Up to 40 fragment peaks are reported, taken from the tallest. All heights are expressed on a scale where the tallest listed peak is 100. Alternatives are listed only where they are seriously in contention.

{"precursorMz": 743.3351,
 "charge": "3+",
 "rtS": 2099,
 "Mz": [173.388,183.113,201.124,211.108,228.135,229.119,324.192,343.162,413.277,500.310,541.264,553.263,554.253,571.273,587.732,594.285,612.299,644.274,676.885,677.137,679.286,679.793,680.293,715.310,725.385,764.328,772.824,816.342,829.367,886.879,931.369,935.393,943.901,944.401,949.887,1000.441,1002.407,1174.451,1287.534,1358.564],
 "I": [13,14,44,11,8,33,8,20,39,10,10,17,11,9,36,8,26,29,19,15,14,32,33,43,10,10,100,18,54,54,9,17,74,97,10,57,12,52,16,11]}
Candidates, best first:
- EVLNDLDAAIGDADHGSNMDR (0.99)
Mods: none | Molecular formula: C89H142N28O37S | Precursor mass error: +1.0 ppm | Protein match: PTS-dependent dihydroxyacetone kinase, ADP-binding subunit DhaL (dhaL, A0A0D8FQG5) | Observed mass: 2226.983 Da | Order not fixed by the main ion series: E1-V2, G11-D12, G16-R21
Interpreted peaks: y6 = 679.286, y7 = 816.342, y8 = 931.369, y9 = 1002.407, y11 = 1174.451, y11^2 = 587.732, y12 = 1287.534, y12^2 = 644.274, y13^2 = 679.793, y14^2 = 715.310, y15^2 = 772.824, y16^2 = 829.367, y17^2 = 886.879, y18^2 = 943.901, y19^2 = 1000.441, b2 = 229.119, b5 = 571.273, y18-NH3^2 = 935.393, b2-H2O = 211.108, b3-H2O = 324.192, b5-H2O = 553.263, a2 = 201.124, internal LN = 228.135, internal LND = 343.162, y13^2 isotope = 680.293, y18^2 isotope = 944.401

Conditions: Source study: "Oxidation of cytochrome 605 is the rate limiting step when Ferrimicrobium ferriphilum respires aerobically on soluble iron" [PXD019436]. The biological material was derived from Ferrimicrobium acidiphilum DSM 19497. Conditions of this sample: run type: fraction series; strain: DSM 19497; material: cells; fraction: basic reverse phase fraction 04. Digestion protease: trypsin. Tandem mass spectra were obtained on Orbitrap Fusion by means of HCD fragmentation.